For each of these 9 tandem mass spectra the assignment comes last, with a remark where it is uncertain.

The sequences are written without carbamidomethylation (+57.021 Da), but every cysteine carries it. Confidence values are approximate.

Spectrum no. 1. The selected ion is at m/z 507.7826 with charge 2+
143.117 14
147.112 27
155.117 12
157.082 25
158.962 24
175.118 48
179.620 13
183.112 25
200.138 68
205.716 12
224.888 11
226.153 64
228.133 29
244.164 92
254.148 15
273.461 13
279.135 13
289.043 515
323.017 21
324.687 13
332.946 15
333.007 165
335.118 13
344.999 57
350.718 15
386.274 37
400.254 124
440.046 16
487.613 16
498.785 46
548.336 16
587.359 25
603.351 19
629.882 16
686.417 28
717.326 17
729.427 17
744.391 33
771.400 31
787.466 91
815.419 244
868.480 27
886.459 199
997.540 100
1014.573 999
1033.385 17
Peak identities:
147.112,y1 +K
244.164,y2 +P
400.254,y3 +K(fo)
744.391,y7
815.419,y8 +A
886.459,y9 +A
200.138,b2 +KA
771.400,b8
226.153,y2-H2O
183.112,b2-NH3
254.148,b3-NH3
Assignment: KAASGEAK(fo)PK (confidence 0.90)
Error: +0.1 ppm
Bond coverage: 6 of 9

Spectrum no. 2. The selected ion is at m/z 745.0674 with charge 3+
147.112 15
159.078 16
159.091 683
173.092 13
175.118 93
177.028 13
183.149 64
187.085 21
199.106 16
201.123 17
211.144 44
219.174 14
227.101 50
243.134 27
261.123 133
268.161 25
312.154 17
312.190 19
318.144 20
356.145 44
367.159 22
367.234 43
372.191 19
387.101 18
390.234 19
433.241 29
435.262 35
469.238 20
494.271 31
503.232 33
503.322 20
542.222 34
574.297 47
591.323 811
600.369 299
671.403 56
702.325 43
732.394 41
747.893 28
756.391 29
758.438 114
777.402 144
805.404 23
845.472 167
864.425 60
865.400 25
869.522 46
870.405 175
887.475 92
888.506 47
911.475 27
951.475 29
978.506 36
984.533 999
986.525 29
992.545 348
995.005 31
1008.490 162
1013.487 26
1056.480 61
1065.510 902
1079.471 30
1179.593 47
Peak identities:
390.234,y3 +KSK(fo)
503.322,y4 +L
600.369,y5 +P
671.403,y6 +A
758.438,y7 +S
887.475,y8 +E
984.533,y9 +P
732.394,b6
845.472,b7 +I
992.545,b8 +F
986.525,b17^2
356.145,b3-NH3
469.238,b4-NH3
183.149,internal PL-CO
199.106,internal PE-CO
211.144,internal PL
227.101,internal PE
159.091,W immonium
Assignment: KEDLVFIFWAPESAPLKSK(fo) (confidence 0.75); alternatively KEDLVFIFWAPESAPLK(fo)SK (confidence 0.10)
Too few site-determining ions to place the modification firmly.

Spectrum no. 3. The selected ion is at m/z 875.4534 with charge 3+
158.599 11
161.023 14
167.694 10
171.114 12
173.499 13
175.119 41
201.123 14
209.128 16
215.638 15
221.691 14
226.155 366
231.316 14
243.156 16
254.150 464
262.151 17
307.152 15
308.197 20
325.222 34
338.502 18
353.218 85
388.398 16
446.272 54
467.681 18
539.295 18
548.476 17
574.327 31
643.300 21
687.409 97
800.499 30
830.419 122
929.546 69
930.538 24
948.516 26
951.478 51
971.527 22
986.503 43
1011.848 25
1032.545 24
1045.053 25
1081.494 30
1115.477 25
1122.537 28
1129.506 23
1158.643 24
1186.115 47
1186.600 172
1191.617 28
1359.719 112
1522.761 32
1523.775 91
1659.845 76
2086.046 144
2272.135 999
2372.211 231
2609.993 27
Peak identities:
175.119,y1 +R
446.272,y4 +GLT
574.327,y5 +Q
687.409,y6 +I
800.499,y7 +I
929.546,y8 +E
1359.719,y12
1522.761,y13 +Y
1659.845,y14 +H
830.419,y14^2
986.503,y18^2
2086.046,y19 +N
2272.135,y20 +W
1186.115,y21^2 +V
254.150,b2 +(+26)-NL
353.218,b3 +V
539.295,b4 +W
226.155,a2
325.222,a3
171.114,internal GL
Assignment: (+26)-NLVWNAGALHYSDEVEIIQGLTR (confidence 0.85)
Error: -0.4 ppm
Bond coverage: 13 of 22
Protein: Collagen alpha-1(VI) chain (COL6A1, P12109)
Protein's organism: Homo sapiens

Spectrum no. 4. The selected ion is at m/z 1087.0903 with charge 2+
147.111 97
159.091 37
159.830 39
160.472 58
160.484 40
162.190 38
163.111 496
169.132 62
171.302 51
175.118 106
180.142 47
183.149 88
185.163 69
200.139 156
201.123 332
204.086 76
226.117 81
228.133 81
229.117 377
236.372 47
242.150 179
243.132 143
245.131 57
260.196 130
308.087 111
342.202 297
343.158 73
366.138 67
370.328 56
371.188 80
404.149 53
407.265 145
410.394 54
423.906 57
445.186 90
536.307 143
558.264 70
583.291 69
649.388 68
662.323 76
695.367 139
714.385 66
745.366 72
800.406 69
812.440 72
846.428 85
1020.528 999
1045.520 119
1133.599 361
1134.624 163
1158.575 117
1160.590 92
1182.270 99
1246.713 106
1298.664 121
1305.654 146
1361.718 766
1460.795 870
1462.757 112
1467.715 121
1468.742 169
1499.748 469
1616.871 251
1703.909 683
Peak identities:
147.111,y1 +K
260.196,y2 +L
407.265,y3 +F
536.307,y4 +E
649.388,y5 +I
1020.528,y8 +NQE
1133.599,y9 +L
1246.713,y10 +L
1361.718,y11 +D
1460.795,y12 +V
1616.871,y13 +K(fo)
1703.909,y14 +S
229.117,b2 +VE
342.202,b3 +L
812.440,b7
695.367,b6-H2O
201.123,a2
200.139,internal LN-CO
228.133,internal LN
242.150,internal LQ
243.132,internal EL
371.188,internal ELQ
Assignment: VELQSK(fo)VDLLNQEIEFLK (confidence 0.90)
Error: -0.8 ppm
Bond coverage: 14 of 17
Protein: Keratin, type II cytoskeletal 2 epidermal (KRT2, P35908)
Protein's organism: Homo sapiens

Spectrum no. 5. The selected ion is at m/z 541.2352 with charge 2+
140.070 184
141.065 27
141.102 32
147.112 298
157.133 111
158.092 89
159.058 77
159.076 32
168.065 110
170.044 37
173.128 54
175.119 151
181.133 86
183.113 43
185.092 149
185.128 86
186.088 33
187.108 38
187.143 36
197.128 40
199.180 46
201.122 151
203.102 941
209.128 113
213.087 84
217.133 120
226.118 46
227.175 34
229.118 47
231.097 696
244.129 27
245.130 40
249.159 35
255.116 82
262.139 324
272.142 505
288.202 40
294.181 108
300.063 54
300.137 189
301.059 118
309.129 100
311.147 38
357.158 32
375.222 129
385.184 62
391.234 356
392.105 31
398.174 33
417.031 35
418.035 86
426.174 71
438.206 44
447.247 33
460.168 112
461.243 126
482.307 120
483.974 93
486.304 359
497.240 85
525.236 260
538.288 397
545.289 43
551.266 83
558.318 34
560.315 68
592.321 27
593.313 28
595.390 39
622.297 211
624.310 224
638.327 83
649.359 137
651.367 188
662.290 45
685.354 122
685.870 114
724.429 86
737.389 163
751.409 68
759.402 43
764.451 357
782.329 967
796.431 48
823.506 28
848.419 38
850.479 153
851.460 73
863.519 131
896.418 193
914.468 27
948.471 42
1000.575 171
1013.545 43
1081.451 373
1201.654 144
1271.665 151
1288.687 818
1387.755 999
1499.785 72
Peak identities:
147.112,y1 +K
294.181,y2 +F
391.234,y3 +P
551.266,y4 +C
622.297,y5 +A
782.329,y6 +C
300.137,b2 +(+26)-CL
460.168,b3 +C
159.058,a1
272.142,a2
Assignment: (+26)-CLCACPFK (confidence 0.85)
Error: +0.3 ppm
Bond coverage: 6 of 7
Protein: Complement component C9 (C9, P02748)
Protein's organism: Homo sapiens

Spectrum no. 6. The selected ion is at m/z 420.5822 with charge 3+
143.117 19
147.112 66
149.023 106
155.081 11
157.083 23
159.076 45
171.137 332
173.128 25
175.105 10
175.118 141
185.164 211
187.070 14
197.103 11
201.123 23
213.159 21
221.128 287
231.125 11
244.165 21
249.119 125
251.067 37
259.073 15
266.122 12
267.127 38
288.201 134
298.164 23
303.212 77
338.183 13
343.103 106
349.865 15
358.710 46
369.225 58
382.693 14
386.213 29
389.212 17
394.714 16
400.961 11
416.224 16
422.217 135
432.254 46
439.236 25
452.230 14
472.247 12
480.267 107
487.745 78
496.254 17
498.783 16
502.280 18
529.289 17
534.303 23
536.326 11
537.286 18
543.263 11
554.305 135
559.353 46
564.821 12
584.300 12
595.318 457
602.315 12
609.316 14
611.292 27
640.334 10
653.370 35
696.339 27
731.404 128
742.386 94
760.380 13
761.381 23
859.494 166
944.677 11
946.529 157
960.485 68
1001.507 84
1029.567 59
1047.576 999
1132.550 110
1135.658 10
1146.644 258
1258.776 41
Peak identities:
175.118,y1 +R
288.201,y2 +L
559.353,y4 +K(me)E
731.404,y6 +GD
859.494,y7 +K
946.529,y8 +S
1047.576,y9 +T
349.865,y9^3
1146.644,y10 +V
213.159,b2 +LV
1029.567,y9-H2O
564.821,y10-H2O^2
534.303,b10-H2O^2
185.164,a2
173.128,internal VT-CO
201.123,internal VT
Assignment: LVTSKGDK(me)ELR (confidence 0.75); alternatively LVTSKGDKE(me)LR (confidence 0.15)
Too few site-determining ions to place the modification firmly.
Protein: Fibrinogen alpha chain (FGA, P02671)
Protein's organism: Homo sapiens

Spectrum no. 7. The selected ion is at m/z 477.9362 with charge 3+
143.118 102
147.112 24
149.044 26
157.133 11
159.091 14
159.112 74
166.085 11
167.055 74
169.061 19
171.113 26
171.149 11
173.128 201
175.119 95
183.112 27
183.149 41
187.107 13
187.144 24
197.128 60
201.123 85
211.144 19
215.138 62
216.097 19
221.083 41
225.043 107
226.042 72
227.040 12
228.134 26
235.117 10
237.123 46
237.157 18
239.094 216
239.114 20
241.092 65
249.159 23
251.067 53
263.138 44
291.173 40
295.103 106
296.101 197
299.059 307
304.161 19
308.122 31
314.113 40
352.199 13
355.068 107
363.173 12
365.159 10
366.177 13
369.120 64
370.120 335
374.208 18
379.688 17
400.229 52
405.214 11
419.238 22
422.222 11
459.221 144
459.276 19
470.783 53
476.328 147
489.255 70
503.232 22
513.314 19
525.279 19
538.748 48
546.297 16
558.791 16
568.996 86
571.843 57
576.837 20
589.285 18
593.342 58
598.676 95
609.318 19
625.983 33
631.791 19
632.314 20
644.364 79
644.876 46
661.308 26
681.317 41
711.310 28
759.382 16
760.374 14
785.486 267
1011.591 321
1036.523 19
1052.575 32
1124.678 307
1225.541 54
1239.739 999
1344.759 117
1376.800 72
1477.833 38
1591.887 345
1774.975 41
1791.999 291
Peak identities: none made
Assignment: unidentified

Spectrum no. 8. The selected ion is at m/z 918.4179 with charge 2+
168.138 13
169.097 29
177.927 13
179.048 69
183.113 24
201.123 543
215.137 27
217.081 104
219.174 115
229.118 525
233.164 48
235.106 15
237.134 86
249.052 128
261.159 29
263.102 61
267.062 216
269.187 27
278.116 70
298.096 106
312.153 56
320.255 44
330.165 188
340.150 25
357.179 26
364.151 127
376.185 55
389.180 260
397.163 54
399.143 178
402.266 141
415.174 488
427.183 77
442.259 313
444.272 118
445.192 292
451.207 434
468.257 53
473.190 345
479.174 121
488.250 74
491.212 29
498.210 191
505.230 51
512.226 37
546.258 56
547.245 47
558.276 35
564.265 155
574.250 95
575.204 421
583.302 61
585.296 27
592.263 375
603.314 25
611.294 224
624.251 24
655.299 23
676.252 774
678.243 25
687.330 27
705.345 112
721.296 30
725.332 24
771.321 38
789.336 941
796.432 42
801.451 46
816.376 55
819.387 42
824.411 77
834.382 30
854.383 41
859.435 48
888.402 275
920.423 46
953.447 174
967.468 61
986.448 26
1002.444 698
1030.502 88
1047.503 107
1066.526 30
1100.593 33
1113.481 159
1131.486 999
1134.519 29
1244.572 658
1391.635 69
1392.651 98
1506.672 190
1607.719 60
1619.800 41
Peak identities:
179.048,y1 +C
278.116,y2 +V
415.174,y3 +H
575.204,y4 +C
676.252,y5 +T
789.336,y6 +L
888.402,y7 +V
1002.444,y8 +N
1131.486,y9 +E
1244.572,y10 +L
1391.635,y11 +F
1506.672,y12 +D
1607.719,y13 +T
229.118,b2 +DL
330.165,b3 +T
445.192,b4 +D
592.263,b5 +F
705.345,b6 +L
834.382,b7 +E
1047.503,b9 +NV
397.163,y3-H2O
771.321,y6-H2O
1113.481,y9-H2O
312.153,b3-H2O
427.183,b4-H2O
574.250,b5-H2O
687.330,b6-H2O
816.376,b7-H2O
201.123,a2
564.265,a5
215.137,internal LT
217.081,internal TD
233.164,internal FL-CO
235.106,internal DF-CO
237.134,internal HV
261.159,internal FL
263.102,internal DF
298.096,internal CH
357.179,internal LEN
364.151,internal TDF
376.185,internal DFL
399.143,internal TCH
498.210,internal TCHV
505.230,internal DFLE
512.226,internal LTCH
Assignment: DLTDFLENVLTCHVC (confidence 0.99)
Error: -0.9 ppm
Bond coverage: 13 of 14
Protein: Collagen alpha-3(VI) chain (COL6A3, P12111)
Protein's organism: Homo sapiens

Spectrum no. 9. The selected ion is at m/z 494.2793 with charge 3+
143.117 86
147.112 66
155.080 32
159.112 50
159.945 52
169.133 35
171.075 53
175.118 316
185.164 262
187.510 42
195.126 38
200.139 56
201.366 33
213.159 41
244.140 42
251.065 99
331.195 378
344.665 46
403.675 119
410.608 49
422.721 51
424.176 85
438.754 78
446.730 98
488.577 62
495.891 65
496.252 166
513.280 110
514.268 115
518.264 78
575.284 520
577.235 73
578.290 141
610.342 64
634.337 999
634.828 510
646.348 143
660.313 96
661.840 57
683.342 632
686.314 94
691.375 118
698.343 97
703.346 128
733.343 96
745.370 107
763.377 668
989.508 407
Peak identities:
175.118,y1 +R
514.268,y9^2
578.290,y10^2 +Q
634.828,y11^2 +L
691.375,y12^2 +L
213.159,b2 +VL
185.164,a2
Assignment: VLLQGK(me)GDSEHKR (confidence 0.15); alternatively VLLQGKGDSEHK(me)R (confidence 0.15)
Too few site-determining ions to place the modification firmly.

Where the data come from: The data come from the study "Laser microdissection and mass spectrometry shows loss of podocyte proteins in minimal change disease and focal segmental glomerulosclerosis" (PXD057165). Sample organism: Homo sapiens. Enzymatic digestion was performed using trypsin. Instrument: Q Exactive.